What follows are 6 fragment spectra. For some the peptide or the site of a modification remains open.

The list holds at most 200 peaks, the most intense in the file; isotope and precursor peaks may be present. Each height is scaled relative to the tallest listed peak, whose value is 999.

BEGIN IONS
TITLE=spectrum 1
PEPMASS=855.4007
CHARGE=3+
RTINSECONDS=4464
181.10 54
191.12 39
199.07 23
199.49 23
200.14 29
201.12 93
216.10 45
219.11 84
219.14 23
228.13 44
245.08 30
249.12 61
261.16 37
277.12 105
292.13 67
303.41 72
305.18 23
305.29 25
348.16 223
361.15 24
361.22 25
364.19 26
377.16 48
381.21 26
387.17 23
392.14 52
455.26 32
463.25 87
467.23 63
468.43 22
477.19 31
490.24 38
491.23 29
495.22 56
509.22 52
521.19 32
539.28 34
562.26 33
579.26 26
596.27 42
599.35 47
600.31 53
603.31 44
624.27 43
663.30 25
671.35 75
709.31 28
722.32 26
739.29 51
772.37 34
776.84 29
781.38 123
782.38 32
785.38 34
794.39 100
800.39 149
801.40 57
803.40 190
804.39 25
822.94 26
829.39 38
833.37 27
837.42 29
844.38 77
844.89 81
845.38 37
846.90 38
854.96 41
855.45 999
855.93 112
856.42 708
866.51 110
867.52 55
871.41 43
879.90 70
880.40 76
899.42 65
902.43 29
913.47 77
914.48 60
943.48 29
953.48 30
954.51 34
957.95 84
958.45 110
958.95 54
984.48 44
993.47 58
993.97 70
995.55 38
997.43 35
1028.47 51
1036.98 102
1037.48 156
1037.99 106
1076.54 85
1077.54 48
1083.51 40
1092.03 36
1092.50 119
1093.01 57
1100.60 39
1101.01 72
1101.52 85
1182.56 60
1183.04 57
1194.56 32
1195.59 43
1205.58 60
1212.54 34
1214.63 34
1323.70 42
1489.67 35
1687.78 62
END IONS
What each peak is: {"305.18": "y3 +GTK", "463.25": "y5 +GT", "600.31": "y6 +H", "671.35": "y7 +A", "800.39": "y8 +E", "913.47": "y9 +I", "1076.54": "y10 +Y", "1205.58": "y11 +E", "1687.78": "y15", "844.38": "y15 2+", "879.90": "y16 2+ +A", "957.95": "y18 2+ +GV", "993.47": "y19 2+ +A", "1036.98": "y20 2+ +S", "1101.01": "y21 2+ +Q", "1182.56": "y22 2+ +Y", "201.12": "b2 +SL", "364.19": "b3 +Y", "1212.54": "b12", "1028.47": "y20-NH3 2+", "1092.50": "y21-NH3 2+", "562.26": "b5-NH3", "1194.56": "b12-H2O", "216.10": "int. SAG", "228.13": "int. AGV", "801.40": "y8 iso1", "844.89": "y15 2+ iso1", "880.40": "y16 2+ iso1", "914.48": "y9 iso1", "958.45": "y18 2+ iso1", "958.95": "y18 2+ iso2", "993.97": "y19 2+ iso1", "1037.48": "y20 2+ iso1", "1037.99": "y20 2+ iso2", "1077.54": "y10 iso1", "1093.01": "y21-NH3 2+ iso1", "1101.52": "y21 2+ iso1"}
Candidates, best first:
  SLYQSAGVAPESFEYIEAHGTGTK plus a sodium ion in place of a proton (+21.982 Da), site not determined (very likely, 90%)
Organism: Homo sapiens
Observed mass: 2563.180 Da

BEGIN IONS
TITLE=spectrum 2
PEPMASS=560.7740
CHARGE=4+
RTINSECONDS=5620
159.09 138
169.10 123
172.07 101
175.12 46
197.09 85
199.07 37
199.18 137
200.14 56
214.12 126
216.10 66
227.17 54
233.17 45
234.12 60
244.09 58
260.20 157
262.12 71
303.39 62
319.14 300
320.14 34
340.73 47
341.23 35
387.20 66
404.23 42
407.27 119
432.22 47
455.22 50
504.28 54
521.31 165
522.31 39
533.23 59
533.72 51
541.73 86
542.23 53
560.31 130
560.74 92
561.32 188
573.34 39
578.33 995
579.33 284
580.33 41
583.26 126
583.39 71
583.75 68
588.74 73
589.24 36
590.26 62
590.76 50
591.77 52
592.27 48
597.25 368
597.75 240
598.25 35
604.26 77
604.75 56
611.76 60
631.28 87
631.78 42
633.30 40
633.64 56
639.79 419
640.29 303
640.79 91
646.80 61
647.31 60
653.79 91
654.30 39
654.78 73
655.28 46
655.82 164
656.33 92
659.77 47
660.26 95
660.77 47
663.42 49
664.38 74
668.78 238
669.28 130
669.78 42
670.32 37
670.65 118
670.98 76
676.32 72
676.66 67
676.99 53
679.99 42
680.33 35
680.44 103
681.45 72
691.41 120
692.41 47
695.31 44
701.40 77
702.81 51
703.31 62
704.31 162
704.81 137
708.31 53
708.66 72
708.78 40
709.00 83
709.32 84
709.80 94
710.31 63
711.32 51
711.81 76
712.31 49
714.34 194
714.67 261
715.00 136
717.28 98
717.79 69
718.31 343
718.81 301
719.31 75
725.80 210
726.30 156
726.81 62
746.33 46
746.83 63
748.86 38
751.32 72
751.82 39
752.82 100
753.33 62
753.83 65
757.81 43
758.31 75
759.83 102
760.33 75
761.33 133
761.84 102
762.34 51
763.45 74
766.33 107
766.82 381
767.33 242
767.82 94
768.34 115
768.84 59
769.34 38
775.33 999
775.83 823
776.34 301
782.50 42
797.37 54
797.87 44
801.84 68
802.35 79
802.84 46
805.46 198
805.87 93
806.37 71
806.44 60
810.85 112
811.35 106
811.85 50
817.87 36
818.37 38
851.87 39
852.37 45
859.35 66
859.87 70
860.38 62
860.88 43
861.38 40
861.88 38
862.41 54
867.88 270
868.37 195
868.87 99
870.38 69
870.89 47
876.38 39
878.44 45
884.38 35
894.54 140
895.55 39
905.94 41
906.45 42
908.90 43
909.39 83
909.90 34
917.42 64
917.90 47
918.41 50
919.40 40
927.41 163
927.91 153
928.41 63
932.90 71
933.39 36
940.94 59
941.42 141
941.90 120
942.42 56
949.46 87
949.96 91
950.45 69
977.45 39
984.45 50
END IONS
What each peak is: {"260.20": "y2 +IK", "407.27": "y3 +F", "521.31": "y4 +N", "578.33": "y5 +G", "691.41": "y6 +I", "805.46": "y7 +N", "655.82": "y11 2+", "748.86": "y12 2+ +W", "805.87": "y13 2+ +N", "905.94": "y15 2+ +SL", "949.46": "y16 2+ +S", "214.12": "b2 +VN", "504.28": "y4-NH3", "647.31": "y11-NH3 2+", "797.37": "y13-NH3 2+", "940.94": "y16-NH3 2+", "197.09": "b2-NH3", "319.14": "int. GNF", "432.22": "int. IGNF", "159.09": "immonium W", "320.14": "int. GNF iso1", "522.31": "y4 iso1", "579.33": "y5 iso1", "656.33": "y11 2+ iso1", "692.41": "y6 iso1", "797.87": "y13-NH3 2+ iso1", "806.37": "y13 2+ iso1", "906.45": "y15 2+ iso1", "949.96": "y16 2+ iso1", "950.45": "y16 2+ iso2"}
Candidates, best first:
  VNESSLNWPQLENIGNFIK with a calcium ion in place of two protons (+37.947 Da); the site is not settled (very likely, 90%)
Organism: Homo sapiens
Observed mass: 2239.067 Da

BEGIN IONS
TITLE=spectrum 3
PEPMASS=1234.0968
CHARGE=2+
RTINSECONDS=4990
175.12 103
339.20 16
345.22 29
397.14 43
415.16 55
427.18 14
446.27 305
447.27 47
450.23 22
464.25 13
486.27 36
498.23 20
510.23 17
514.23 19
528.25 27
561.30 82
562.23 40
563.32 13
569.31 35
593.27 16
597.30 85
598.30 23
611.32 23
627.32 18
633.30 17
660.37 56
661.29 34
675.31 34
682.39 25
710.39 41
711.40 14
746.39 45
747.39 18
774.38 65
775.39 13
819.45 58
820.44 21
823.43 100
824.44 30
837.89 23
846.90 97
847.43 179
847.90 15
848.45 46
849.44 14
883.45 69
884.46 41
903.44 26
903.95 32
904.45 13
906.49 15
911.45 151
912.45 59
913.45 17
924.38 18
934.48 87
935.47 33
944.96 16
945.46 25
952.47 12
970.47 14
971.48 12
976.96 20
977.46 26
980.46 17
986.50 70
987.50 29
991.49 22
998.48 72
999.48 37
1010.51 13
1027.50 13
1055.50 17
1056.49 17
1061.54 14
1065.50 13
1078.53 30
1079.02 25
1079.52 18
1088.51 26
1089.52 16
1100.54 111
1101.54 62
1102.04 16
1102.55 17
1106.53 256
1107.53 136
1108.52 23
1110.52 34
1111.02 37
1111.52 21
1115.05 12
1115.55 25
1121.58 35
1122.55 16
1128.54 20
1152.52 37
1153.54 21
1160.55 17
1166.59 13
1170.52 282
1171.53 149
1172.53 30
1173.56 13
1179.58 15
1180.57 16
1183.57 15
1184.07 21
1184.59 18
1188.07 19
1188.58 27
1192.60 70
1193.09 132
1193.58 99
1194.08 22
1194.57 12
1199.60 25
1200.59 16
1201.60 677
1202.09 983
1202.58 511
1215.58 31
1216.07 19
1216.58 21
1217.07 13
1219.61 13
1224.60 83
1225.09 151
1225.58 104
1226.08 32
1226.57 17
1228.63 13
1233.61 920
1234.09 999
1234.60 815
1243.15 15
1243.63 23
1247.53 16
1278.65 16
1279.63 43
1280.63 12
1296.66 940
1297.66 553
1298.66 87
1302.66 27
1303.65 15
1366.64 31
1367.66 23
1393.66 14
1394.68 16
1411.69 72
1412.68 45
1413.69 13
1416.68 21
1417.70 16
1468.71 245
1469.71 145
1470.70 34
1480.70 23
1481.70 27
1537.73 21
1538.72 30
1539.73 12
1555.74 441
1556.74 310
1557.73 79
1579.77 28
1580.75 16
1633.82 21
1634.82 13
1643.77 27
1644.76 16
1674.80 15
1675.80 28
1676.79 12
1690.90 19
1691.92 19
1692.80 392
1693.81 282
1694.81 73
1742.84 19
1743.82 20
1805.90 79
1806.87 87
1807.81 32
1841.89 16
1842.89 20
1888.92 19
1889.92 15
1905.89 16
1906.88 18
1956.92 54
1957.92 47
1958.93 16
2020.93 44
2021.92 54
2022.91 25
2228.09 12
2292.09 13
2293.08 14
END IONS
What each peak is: no ion series assigned
Candidates, best first: unassigned
Observed mass: 2466.179 Da

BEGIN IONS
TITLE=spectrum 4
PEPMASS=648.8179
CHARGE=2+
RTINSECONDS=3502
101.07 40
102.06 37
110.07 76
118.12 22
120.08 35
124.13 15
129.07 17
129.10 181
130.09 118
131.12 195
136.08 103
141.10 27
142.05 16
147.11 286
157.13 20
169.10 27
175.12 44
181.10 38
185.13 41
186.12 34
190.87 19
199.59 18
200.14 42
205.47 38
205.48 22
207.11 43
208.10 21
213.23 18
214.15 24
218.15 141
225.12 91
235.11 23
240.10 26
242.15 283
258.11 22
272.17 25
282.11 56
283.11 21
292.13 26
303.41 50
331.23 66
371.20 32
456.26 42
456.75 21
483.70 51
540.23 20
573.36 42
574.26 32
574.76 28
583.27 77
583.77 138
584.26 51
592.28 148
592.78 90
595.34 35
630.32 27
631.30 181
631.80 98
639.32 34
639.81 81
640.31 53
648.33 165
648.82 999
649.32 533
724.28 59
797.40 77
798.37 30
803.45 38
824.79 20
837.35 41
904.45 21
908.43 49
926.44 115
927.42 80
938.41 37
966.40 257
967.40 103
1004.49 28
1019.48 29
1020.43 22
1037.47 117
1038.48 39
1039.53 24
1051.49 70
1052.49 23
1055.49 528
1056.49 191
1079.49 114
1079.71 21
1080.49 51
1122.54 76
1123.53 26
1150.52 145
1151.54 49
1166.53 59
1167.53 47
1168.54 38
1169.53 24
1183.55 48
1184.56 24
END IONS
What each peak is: {"147.11": "y1 +K", "218.15": "y2 +A", "331.23": "y3 +L", "573.36": "y5 +LE", "797.40": "y7 +SD[Cation:Na]", "926.44": "y8 +E", "1055.49": "y9 +E", "1183.55": "y10 +Q", "592.28": "y10 2+", "242.15": "b2 +LQ", "371.20": "b3 +E", "724.28": "b6 +ESD[Cation:Na]", "837.35": "b7 +L", "966.40": "b8 +E", "1079.49": "b9 +L", "1150.52": "b10 +A", "129.10": "y1-H2O", "130.09": "y1-NH3", "200.14": "y2-H2O", "908.43": "y8-H2O", "1037.47": "y9-H2O", "1166.53": "y10-NH3", "583.27": "y10-H2O 2+", "583.77": "y10-NH3 2+", "225.12": "b2-NH3", "214.15": "a2", "938.41": "a8", "1051.49": "a9", "1122.54": "a10", "639.81": "prec-H2O 2+", "648.82": "prec 2+", "157.13": "int. LA-CO", "185.13": "int. LA", "240.10": "int. QE-H2O", "258.11": "int. QE", "101.07": "immonium Q", "102.06": "immonium E", "592.78": "y10 2+ iso1", "640.31": "prec-H2O 2+ iso1", "649.32": "prec 2+ iso1", "967.40": "b8 iso1", "1038.48": "y9-H2O iso1", "1052.49": "a9 iso1", "1056.49": "y9 iso1", "1080.49": "b9 iso1", "1151.54": "b10 iso1", "1167.53": "y10-NH3 iso1", "1184.56": "y10 iso1"}
Candidates, best first:
  LQEESDLELAK plus a sodium ion in place of a proton (+21.982 Da), site not determined (very likely, 90%)
Organism: Homo sapiens
Observed mass: 1295.621 Da

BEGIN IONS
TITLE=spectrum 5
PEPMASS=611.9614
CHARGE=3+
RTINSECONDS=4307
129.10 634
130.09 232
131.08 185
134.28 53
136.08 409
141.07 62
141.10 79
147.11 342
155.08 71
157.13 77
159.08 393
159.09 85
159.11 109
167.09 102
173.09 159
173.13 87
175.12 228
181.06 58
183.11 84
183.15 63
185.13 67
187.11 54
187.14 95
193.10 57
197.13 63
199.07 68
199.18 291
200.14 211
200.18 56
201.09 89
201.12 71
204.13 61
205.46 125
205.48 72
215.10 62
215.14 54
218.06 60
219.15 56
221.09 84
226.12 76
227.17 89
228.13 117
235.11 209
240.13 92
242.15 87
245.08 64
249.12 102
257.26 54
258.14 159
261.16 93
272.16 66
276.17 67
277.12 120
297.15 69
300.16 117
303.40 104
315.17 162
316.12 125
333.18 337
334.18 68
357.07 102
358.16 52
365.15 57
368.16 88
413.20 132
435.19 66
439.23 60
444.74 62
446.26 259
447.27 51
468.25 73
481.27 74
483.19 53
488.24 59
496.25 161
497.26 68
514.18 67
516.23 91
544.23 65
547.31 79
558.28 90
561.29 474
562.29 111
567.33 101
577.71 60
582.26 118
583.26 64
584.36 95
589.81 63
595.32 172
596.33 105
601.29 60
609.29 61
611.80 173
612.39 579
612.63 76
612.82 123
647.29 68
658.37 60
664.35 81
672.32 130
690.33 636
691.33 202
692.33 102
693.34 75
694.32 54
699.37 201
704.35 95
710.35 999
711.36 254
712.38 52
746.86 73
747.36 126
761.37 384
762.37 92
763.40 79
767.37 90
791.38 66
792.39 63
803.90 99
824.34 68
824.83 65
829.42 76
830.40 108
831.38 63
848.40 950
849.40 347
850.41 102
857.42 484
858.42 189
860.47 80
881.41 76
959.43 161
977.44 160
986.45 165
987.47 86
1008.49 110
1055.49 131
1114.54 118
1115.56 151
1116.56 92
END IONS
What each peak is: {"147.11": "y1 +K", "333.18": "y2 +E[Carbamidomethyl]", "167.09": "y2 2+", "446.26": "y3 +L", "561.29": "y4 +D", "690.33": "y5 +E", "761.37": "y6 +A", "848.40": "y7 +S", "977.44": "y8 +E", "276.17": "b2 +KF", "496.25": "b4 +GY", "595.32": "b5 +V", "710.35": "b6 +D", "857.42": "b7 +F", "986.45": "b8 +E", "129.10": "y1-H2O", "130.09": "y1-NH3", "315.17": "y2-H2O", "672.32": "y5-H2O", "959.43": "y8-H2O", "1055.49": "b9-H2O", "567.33": "a5", "829.42": "a7", "131.08": "int. SA-CO", "141.07": "int. SA-H2O", "159.08": "int. SA", "173.09": "int. AE-CO", "187.11": "int. VD-CO", "193.10": "int. GY-CO", "201.09": "int. AE", "215.10": "int. VD", "221.09": "int. GY", "245.08": "int. ED", "249.12": "int. FE-CO", "272.16": "int. LE[Carbamidomethyl]-CO", "277.12": "int. FE", "300.16": "int. LE[Carbamidomethyl]", "316.12": "int. AED", "358.16": "int. EDL", "368.16": "int. FGY", "435.19": "int. GYVD", "544.23": "int. EDLE[Carbamidomethyl]", "136.08": "immonium Y", "334.18": "y2 iso1", "447.27": "y3 iso1", "562.29": "y4 iso1", "596.33": "b5 iso1", "691.33": "y5 iso1", "692.33": "y5 iso2", "711.36": "b6 iso1", "762.37": "y6 iso1", "849.40": "y7 iso1", "850.41": "y7 iso2"}
Candidates, best first:
  KFGYVDFESAEDLE[Carbamidomethyl]K (likely, 75%)
  none of these (long shot, 25%)
Observed mass: 1832.862 Da

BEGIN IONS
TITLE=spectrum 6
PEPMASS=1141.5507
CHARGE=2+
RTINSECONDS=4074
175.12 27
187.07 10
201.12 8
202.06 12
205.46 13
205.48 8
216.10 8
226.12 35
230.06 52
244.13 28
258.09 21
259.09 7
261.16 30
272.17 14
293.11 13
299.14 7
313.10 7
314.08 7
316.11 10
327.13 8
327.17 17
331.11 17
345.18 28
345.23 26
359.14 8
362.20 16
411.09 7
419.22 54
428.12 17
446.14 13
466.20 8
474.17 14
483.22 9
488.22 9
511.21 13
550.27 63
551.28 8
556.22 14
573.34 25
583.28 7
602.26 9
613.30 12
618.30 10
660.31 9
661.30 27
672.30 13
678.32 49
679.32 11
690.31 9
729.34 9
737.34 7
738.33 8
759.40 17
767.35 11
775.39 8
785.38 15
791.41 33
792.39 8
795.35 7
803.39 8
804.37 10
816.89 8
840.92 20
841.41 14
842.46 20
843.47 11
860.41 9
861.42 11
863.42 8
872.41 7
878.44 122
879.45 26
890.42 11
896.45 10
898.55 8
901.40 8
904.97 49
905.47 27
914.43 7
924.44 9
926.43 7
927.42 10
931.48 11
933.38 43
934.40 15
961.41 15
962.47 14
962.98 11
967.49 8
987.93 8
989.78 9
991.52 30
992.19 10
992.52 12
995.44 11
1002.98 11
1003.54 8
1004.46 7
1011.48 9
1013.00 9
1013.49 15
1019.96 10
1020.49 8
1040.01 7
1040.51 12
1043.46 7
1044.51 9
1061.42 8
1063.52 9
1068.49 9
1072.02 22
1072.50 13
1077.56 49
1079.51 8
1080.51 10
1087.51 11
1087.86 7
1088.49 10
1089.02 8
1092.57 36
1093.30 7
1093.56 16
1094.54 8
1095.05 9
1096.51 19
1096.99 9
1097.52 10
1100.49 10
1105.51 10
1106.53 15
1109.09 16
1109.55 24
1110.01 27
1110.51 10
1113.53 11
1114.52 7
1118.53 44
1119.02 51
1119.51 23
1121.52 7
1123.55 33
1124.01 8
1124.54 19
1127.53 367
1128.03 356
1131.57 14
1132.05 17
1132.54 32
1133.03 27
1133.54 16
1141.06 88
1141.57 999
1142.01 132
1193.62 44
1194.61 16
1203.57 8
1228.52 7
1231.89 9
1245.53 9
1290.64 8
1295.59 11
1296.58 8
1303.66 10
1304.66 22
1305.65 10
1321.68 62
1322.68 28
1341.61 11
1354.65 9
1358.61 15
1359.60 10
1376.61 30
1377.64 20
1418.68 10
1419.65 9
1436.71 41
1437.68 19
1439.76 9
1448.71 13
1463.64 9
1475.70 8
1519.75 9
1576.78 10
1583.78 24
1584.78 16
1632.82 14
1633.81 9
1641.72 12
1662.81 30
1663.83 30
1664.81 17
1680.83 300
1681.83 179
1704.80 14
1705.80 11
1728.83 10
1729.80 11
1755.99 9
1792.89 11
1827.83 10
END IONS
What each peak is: {"261.16": "y2 +NK", "362.20": "y3 +T", "419.22": "y4 +G", "550.27": "y5 +M", "678.32": "y6 +Q", "791.41": "y7 +L", "878.44": "y8 +S", "991.52": "y9 +I", "1092.57": "y10 +T", "1193.62": "y11 +T", "1321.68": "y12 +Q", "1436.71": "y13 +D", "1583.78": "y14 +F", "792.39": "y14 2+", "1680.83": "y15 +P", "840.92": "y15 2+", "904.97": "y16 2+ +K", "962.47": "y17 2+ +D", "359.14": "b3 +M[Oxidation]QT[Dehydrated]", "474.17": "b4 +D", "602.26": "b5 +K", "961.41": "b8 +PFD", "1011.48": "b18 2+", "1068.49": "b19 2+ +N", "244.13": "y2-NH3", "345.18": "y3-NH3", "660.31": "y6-H2O", "661.30": "y6-NH3", "861.42": "y8-NH3", "1303.66": "y12-H2O", "1304.66": "y12-NH3", "1418.68": "y13-H2O", "1662.81": "y15-H2O", "896.45": "y16-NH3 2+", "258.09": "b2-H2O", "737.34": "b13-H2O 2+", "1132.54": "prec-H2O 2+", "201.12": "int. IS", "216.10": "int. TN", "327.13": "int. QT[Dehydrated]D", "327.17": "int. T[Dehydrated]DK", "488.22": "int. PFDQ", "690.31": "int. PFDQTT", "259.09": "b2-H2O iso1", "879.45": "y8 iso1", "905.47": "y16 2+ iso1", "962.98": "y17 2+ iso1", "992.52": "y9 iso1", "1305.65": "y12-NH3 iso1", "1322.68": "y12 iso1", "1584.78": "y14 iso1", "1663.83": "y15-H2O iso1", "1681.83": "y15 iso1"}
Candidates, best first:
  M[Oxidation]QT[Dehydrated]DKPFDQTTISLQMGTNK (toss-up, 50%)
  M[Oxidation]QTD[Dehydrated]KPFDQTTISLQMGTNK (long shot, 20%)
  none of these (long shot, 30%)
The doubt is over which residue is modified.
Observed mass: 2281.087 Da

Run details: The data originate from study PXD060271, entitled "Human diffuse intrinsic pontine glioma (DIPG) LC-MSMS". The sample comes from Homo sapiens. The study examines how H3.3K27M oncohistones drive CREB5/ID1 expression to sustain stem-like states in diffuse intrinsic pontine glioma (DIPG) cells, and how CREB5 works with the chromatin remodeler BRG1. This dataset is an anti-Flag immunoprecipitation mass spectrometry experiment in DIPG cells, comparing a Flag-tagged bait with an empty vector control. Whole cell lysates pulled down with anti-Flag affinity gel; eluates run on SDS-PAGE, Coomassie-stained, all bands excised and in-gel digested; LC-MS/MS on Q Exactive HF; proteins searched against human UniProt at 1% FDR. Sample details: material: cells; extract: anti-Flag immunoprecipitation. The protease used was trypsin. How were the spectra acquired? On Q Exactive HF, using HCD.